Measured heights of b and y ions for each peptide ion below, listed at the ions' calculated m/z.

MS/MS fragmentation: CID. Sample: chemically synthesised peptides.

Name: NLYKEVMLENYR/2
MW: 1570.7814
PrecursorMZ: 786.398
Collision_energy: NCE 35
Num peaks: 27
228.13 9 b2
338.18 30 y2
374.21 41 b6(2+)
391.20 218 b3
413.20 3 y6(2+)
452.23 185 y3
519.29 42 b4
527.26 27 y8(2+)
581.27 247 y4
591.30 152 y9(2+)
617.81 6 b10(2+)
648.34 211 b5
672.83 417 y10(2+)
694.35 277 y5
699.34 7 b11(2+)
729.38 90 y11(2+)
747.40 179 b6
825.39 556 y6
878.44 97 b7
924.46 568 y7
991.53 82 b8
1053.50 999 y8
1120.57 98 b9
1181.60 477 y9
1234.61 21 b10
1344.66 185 y10
1397.68 24 b11

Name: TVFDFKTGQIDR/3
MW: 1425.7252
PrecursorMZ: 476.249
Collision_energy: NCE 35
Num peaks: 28
175.12 2 y1
201.12 69 b2
202.12 5 y3(2+)
266.15 1 y4(2+)
290.15 1 y2
294.66 1 y5(2+)
345.18 1 y6(2+)
348.19 6 b3
403.23 2 y3
420.22 1 b7(2+)
448.73 1 b8(2+)
463.22 4 b4
482.76 20 y8(2+)
512.76 1 b9(2+)
531.29 1 y4
540.28 42 y9(2+)
569.30 1 b10(2+)
588.31 2 y5
610.29 1 b5
613.81 999 y10(2+)
626.81 1 b11(2+)
663.35 4 y11(2+)
689.36 5 y6
738.38 1 b6
817.45 1 y7
839.43 1 b7
964.52 1 y8
1024.51 1 b9

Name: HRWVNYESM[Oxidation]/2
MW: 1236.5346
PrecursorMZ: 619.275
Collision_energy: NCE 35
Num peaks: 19
253.09 486 y2
290.16 2 b4(2+)
294.17 341 b2
347.18 53 b5(2+)
382.13 68 y3
428.71 166 b6(2+)
480.25 78 b3
493.24 704 b7(2+)
536.75 999 b8(2+)
545.19 243 y4
579.32 946 b4
659.23 241 y5
693.36 491 b5
758.30 40 y6
856.42 471 b6
944.38 200 y7
985.46 922 b7
1072.50 212 b8
1100.48 89 y8

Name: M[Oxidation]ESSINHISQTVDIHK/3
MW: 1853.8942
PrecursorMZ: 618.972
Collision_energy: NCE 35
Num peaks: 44
199.13 7 y3(2+)
256.64 1 y4(2+)
277.09 115 b2
284.17 13 y2
306.18 3 y5(2+)
356.70 9 y6(2+)
364.12 35 b3
397.26 117 y3
408.17 68 b7(2+)
420.73 14 y7(2+)
451.15 65 b4
464.71 75 b8(2+)
508.23 57 b9(2+)
512.28 53 y4
520.79 101 y9(2+)
564.23 35 b5
572.26 39 b10(2+)
589.32 85 y10(2+)
611.35 95 y5
622.78 2 b11(2+)
646.34 117 y11(2+)
672.32 14 b12(2+)
678.28 25 b6
702.88 107 y12(2+)
712.40 114 y6
729.83 145 b13(2+)
746.40 300 y13(2+)
786.37 18 b14(2+)
789.92 999 y14(2+)
815.34 56 b7
840.46 78 y7
854.44 159 y15(2+)
854.90 159 b15(2+)
927.49 151 y8
928.42 86 b8
1015.45 10 b9
1040.57 23 y9
1143.51 4 b10
1177.63 2 y10
1244.56 1 b11
1291.68 1 y11
1458.65 2 b13
1491.79 1 y13
1571.74 1 b14

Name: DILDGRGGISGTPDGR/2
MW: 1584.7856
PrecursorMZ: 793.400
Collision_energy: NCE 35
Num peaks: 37
229.12 3 b2
232.14 176 y2
342.20 4 b3
347.17 6 y3
430.22 3 y9(2+)
444.22 38 y4
457.23 4 b4
492.76 1 b10(2+)
514.25 4 b5
521.27 1 b11(2+)
536.78 7 y11(2+)
545.27 12 y5
565.29 999 y12(2+)
602.29 33 y6
620.32 3 b13(2+)
622.80 26 y13(2+)
670.35 63 b6
679.34 26 y14(2+)
689.32 63 y7
706.34 5 b15(2+)
727.37 34 b7
735.89 781 y15(2+)
784.39 387 b8
802.41 7 y8
859.43 19 y9
897.48 37 b9
916.45 112 y10
984.51 31 b10
1041.53 16 b11
1072.55 2 y11
1129.57 2 y12
1142.58 64 b12
1239.63 71 b13
1244.60 2 y13
1354.66 597 b14
1357.68 8 y14
1411.68 26 b15

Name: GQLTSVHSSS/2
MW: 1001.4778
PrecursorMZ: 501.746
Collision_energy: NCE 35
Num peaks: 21
186.09 425 b2
193.08 9 y2
280.11 24 y3
299.17 273 b3
302.14 1 y6(2+)
362.19 1 b7(2+)
400.22 225 b4
405.71 14 b8(2+)
409.21 79 y8(2+)
417.17 806 y4
449.22 203 b9(2+)
473.24 45 y9(2+)
487.25 109 b5
516.24 222 y5
586.32 302 b6
603.27 422 y6
704.32 895 y7
723.38 83 b7
810.41 35 b8
817.41 999 y8
897.44 65 b9

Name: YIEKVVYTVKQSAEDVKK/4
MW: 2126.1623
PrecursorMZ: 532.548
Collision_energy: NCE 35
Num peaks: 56
187.64 83 y3(2+)
230.47 7 y6(3+)
245.16 77 y4(2+)
275.21 40 y2
277.15 235 b2
302.16 15 y8(3+)
309.68 33 y5(2+)
317.18 17 b5(2+)
344.86 20 y9(3+)
345.20 20 y6(2+)
366.72 64 b6(2+)
374.28 119 y3
377.88 45 y10(3+)
406.20 56 b3
408.57 20 b10(3+)
411.57 141 y11(3+)
448.25 27 b7(2+)
452.74 72 y8(2+)
465.92 273 y12(3+)
480.27 61 b12(3+)
489.30 413 y4
498.77 239 b8(2+)
503.95 237 b13(3+)
516.79 330 y9(2+)
546.96 27 b14(3+)
548.31 29 b9(2+)
566.32 213 y10(2+)
574.66 203 y15(3+)
585.31 63 b15(3+)
616.85 408 y11(2+)
617.68 649 y16(3+)
618.33 999 b16(3+)
618.35 999 y5
633.36 232 b5
655.37 559 y17(3+)
661.03 619 b17(3+)
676.38 124 b11(2+)
689.38 456 y6
698.38 752 y12(2+)
719.90 111 b12(2+)
732.43 228 b6
747.91 210 y13(2+)
755.42 143 b13(2+)
776.41 56 y7
797.45 232 y14(2+)
819.94 27 b14(2+)
861.49 44 y15(2+)
877.45 184 b15(2+)
895.49 56 b7
904.47 53 y8
926.99 47 b16(2+)
996.54 43 b8
1032.57 4 y9
1095.61 45 b9
1223.70 7 b10
1232.68 3 y11

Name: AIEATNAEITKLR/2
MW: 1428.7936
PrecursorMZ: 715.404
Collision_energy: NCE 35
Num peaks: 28
288.20 94 y2
314.17 85 b3
380.24 7 y6(2+)
385.21 51 b4
416.30 95 y3
472.78 44 y8(2+)
486.26 58 b5
517.35 283 y4
523.30 121 y9(2+)
558.82 476 y10(2+)
600.30 48 b6
623.34 999 y11(2+)
628.35 23 b12(2+)
630.43 249 y5
671.34 116 b7
679.89 132 y12(2+)
759.47 309 y6
800.38 49 b8
830.51 330 y7
913.46 27 b9
944.55 476 y8
1014.51 29 b10
1045.60 443 y9
1116.64 238 y10
1142.61 18 b11
1245.68 191 y11
1255.69 82 b12
1358.76 2 y12

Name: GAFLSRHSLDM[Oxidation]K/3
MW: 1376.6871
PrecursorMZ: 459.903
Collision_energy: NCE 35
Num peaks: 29
129.07 4 b2
147.11 36 y1
205.09 4 y3(2+)
276.13 145 b3
294.15 604 y2
305.15 11 y5(2+)
373.68 72 y6(2+)
385.21 153 b7(2+)
389.22 73 b4
409.18 54 y3
428.72 124 b8(2+)
451.73 185 y7(2+)
476.25 45 b5
485.27 37 b9(2+)
495.25 263 y8(2+)
522.26 44 y4
542.78 999 b10(2+)
551.79 494 y9(2+)
609.29 99 y5
616.30 203 b11(2+)
625.32 684 y10(2+)
632.35 57 b6
746.35 37 y6
769.41 22 b7
856.44 2 b8
902.45 1 y7
969.53 1 b9
989.48 2 y8
1084.55 1 b10

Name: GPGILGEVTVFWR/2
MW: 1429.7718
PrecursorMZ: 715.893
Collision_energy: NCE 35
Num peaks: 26
212.10 25 b3
325.19 131 b4
361.20 78 y2
404.23 1 y6(2+)
438.27 220 b5
495.29 47 b6
497.26 1 y8(2+)
508.27 268 y3
553.80 6 y9(2+)
607.34 138 y4
610.35 16 y10(2+)
624.34 64 b7
638.86 6 y11(2+)
687.38 55 y12(2+)
708.38 239 y5
723.40 33 b8
807.45 247 y6
824.45 64 b9
923.52 104 b10
936.49 152 y7
993.52 999 y8
1070.59 40 b11
1106.60 752 y9
1219.68 12 y10
1256.67 24 b12
1276.70 31 y11

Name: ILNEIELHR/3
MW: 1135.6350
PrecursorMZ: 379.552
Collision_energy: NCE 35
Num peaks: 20
156.59 4 y2(2+)
175.12 14 y1
213.13 14 y3(2+)
227.18 87 b2
277.66 4 y4(2+)
312.18 24 y2
334.20 29 y5(2+)
341.22 9 b3
398.72 18 y6(2+)
425.26 25 y3
455.74 999 y7(2+)
470.26 18 b4
512.28 253 y8(2+)
554.30 29 y4
583.34 5 b5
667.39 22 y5
712.39 7 b6
796.43 1 y6
825.47 1 b7
910.47 1 y7